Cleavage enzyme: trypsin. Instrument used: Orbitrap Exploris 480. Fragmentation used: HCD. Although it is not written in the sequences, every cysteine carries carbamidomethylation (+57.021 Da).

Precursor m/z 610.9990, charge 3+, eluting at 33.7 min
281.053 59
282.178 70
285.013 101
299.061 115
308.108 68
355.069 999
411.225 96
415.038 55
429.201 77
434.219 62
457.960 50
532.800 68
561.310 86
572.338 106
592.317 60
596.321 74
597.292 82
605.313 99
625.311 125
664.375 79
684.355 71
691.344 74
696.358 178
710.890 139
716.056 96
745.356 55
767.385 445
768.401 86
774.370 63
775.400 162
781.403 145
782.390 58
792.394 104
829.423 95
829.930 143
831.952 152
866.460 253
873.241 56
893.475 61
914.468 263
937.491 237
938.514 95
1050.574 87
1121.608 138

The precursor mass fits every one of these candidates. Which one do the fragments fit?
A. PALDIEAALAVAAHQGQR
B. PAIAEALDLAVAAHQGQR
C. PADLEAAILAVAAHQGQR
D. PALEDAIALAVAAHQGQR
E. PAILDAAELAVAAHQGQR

Choice D (PALEDAIALAVAAHQGQR).

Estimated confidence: very strong, 99%
Fragment annotation:
767.385	y7
866.460	y8
937.491	y9
696.358	y6
775.400	y15 2+
831.952	y16 2+
781.403	b8
710.890	y14 2+
1121.608	y11
625.311	y5
605.313	precursor-NH3 3+
411.225	b4
1050.574	y10
561.310	y11 2+
597.292	b6
282.178	b3